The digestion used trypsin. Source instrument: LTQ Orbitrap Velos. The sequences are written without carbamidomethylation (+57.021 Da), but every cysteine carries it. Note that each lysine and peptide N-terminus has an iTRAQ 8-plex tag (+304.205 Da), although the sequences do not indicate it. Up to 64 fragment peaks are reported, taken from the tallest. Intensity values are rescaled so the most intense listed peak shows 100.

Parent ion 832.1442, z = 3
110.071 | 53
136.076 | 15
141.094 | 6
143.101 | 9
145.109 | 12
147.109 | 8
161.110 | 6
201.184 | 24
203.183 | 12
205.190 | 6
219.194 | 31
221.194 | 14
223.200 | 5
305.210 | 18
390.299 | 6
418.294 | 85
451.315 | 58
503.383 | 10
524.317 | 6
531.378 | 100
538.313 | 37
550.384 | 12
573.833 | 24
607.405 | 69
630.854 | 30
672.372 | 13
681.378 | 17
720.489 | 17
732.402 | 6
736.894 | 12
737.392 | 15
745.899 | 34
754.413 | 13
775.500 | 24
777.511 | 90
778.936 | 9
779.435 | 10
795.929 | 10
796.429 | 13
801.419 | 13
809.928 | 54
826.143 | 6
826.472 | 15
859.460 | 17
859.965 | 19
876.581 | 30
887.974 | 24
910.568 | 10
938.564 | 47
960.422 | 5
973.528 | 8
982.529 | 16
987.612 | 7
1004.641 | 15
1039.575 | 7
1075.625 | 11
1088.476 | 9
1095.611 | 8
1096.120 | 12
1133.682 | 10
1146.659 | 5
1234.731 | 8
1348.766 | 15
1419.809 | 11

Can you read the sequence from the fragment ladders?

The precursor is at m/z 832.1442, its charge is 3+, and its neutral mass is 2493.411 Da.

The y-ion series, read from the C-terminus, with a start of 19.018 (water plus a proton):
y1 451.315: +432.297 = K(+304.21)
y2 550.384: +99.069 = V
y3 607.405: +57.021 = G
y4 720.489: +113.084 = L/I
y5 777.511: +57.022 = G
y6 876.581: +99.070 = V
y7 1004.641: +128.060 = Q
y8 1133.682: +129.041 = E
y9 1234.731: +101.049 = T
y10 1348.766: +114.035 = N
y11 1419.809: +71.043 = A
The gap from the last y ion to the whole peptide (MH+) is 1074.61, which corresponds to unidentified residues

Beginning at a proton (1.007), read the b ions from the N-terminus:
b1 418.294: +417.287 = L/I with the terminal +304.21
b2 531.378: +113.084 = L/I
b4 775.500: +244.122 = a gap that fits F + P, or L/I + M (order open)
b5 938.564: +163.064 = Y
b6 1075.625: +137.061 = H
b7 1146.659: +71.034 = A

What the steps support is LL{244.122}YHANTEQVGLGVK; they leave the rest open. L is written for L/I.

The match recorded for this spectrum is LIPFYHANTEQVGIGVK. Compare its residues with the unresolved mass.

244.122 = PF (calculated 244.121)
The peptide's calculated mass is 2493.421 Da.

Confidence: firm, 99%
Identified fragments: Imm-H 110.07, Imm-Y 136.08, cleaved tag 305.21, a1 390.30, b1 418.29, y1 451.32, a2 503.38, b2 531.38, b6^2+ 538.31, y2 550.38, b7^2+ 573.83, y3 607.41, b8^2+ 630.85, b9-H2O^2+ 672.37, b9^2+ 681.38, y4 720.49, b10-H2O^2+ 736.89, b10-NH3^2+ 737.39, b10^2+ 745.90, b4 775.50, y5 777.51, y12^2+ 778.94, y12^2+ 13C 779.44, b11-NH3^2+ 801.42, b11^2+ 809.93, p-H2O^3+ 826.14, p-NH3^3+ 826.47, b12^2+ 859.46, b12^2+ 13C 859.97, y6 876.58, b13^2+ 887.97, a5 910.57, b5 938.56, y15-H2O^2+ 973.53, y15^2+ 982.53, y7-NH3 987.61, y7 1004.64, b6 1075.63, y8 1133.68, b7 1146.66, y9 1234.73, y10 1348.77, y11 1419.81